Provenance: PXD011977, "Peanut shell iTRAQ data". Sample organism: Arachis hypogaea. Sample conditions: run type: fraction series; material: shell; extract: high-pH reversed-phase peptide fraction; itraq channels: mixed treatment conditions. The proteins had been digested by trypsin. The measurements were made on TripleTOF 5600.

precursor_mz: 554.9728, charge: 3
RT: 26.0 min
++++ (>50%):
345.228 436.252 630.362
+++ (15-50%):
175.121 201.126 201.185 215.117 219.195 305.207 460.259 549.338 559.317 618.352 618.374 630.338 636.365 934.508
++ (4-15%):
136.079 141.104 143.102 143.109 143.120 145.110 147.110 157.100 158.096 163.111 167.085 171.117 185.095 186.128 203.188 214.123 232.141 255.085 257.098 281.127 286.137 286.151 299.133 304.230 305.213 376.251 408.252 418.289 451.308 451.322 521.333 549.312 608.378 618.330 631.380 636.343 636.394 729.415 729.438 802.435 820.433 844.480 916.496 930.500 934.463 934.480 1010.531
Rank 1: (itraq8)-MISPSNVAVDIGR (confidence 99%)
Mods: an iTRAQ 8-plex tag on the N-terminus | Matched intensity: 57% | Observed mass: 1661.897 Da | Order taken from the database: S5-N6
Peak assignments:
ion	m/z
b1	436.252
y3	345.228
y6	630.362
b3	636.365
b2	549.338
y5	559.317
y1	175.121
b3-H2O	618.352
y4	460.259
y2-NH3	215.117
b6	934.508
y7	729.415
a1	408.252
a2	521.333
y2	232.141
int PSN-H2O	281.127
y9	930.500
b5-H2O	802.435
int PSN	299.133
whole tag	305.213
b6-H2O	916.496
a3	608.378
y10-NH3	1010.531